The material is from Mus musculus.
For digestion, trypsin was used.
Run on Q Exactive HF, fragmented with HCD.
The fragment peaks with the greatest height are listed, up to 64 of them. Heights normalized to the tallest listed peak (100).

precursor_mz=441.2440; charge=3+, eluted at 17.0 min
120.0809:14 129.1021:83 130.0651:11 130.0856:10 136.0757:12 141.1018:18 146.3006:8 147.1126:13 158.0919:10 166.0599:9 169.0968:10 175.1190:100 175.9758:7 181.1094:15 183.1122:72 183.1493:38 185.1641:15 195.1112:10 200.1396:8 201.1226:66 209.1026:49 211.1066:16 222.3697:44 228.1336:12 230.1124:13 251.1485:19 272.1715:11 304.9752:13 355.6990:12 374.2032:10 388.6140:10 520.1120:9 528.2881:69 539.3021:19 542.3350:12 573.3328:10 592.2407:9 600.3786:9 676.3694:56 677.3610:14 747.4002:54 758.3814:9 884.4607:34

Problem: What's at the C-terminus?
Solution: R (arginine).

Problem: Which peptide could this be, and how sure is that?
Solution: LNPIHAHNHLR
Conf.: 99%
Close rivals: none close

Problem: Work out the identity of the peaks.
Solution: 175.1190: y1, 539.3021: y4, 676.3694: y5, 747.4002: y6, 374.2032: y6(2+), 884.4607: y7, 228.1336: b2, 158.0919: y1-NH3, 211.1066: b2-NH3, 200.1396: a2

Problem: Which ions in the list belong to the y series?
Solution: y1, y4, y5, y6 and y7.